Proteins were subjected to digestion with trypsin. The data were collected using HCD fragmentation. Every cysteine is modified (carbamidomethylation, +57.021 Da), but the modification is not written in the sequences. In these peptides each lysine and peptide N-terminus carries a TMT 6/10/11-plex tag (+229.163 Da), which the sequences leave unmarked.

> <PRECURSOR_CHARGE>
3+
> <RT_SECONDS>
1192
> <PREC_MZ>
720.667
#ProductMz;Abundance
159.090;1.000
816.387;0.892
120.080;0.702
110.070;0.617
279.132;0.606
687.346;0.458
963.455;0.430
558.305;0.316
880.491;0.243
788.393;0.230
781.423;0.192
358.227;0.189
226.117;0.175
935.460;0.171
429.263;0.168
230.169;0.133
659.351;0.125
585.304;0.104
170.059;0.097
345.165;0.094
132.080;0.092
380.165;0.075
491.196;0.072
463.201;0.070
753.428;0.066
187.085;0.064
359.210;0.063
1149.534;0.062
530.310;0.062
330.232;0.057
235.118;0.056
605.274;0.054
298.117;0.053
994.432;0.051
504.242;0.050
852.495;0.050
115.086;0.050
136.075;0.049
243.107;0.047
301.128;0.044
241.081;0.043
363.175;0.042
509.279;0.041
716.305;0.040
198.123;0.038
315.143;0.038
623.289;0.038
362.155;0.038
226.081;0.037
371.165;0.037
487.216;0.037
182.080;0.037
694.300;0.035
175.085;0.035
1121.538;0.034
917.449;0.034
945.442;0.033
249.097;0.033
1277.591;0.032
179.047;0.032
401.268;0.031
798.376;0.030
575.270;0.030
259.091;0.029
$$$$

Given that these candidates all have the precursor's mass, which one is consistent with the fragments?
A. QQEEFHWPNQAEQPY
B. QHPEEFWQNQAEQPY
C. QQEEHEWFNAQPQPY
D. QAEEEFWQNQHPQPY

Option D: QAEEEFWQNQHPQPY. Looking at matched b and y ions, we get 3 for A, 3 for B, 4 for C and 11 for D.

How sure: 99%
Peak annotations: {"Imm-H": 110.070, "Imm-F": 120.080, "Imm-Y": 136.075, "Imm-W": 159.090, "y1": 182.080, "int PQ-CO": 198.123, "int PQ": 226.117, "intact tag": 230.169, "int HP": 235.118, "int EE-H2O": 241.081, "int QN": 243.107, "int EE": 259.091, "y2": 279.132, "int WQ": 315.143, "a1": 330.232, "b1": 358.227, "int QHP": 363.175, "int QNQ": 371.165, "int NQH": 380.165, "a2": 401.268, "b2": 429.263, "y4-NH3": 487.216, "y4": 504.242, "a3": 530.310, "b3": 558.305, "a4": 659.351, "b4": 687.346, "a5": 788.393, "b5-H2O": 798.376, "b5": 816.387, "a6": 935.460, "b6-H2O": 945.442, "b6": 963.455, "y8-NH3": 994.432, "a7": 1121.538, "b7": 1149.534, "b8": 1277.591}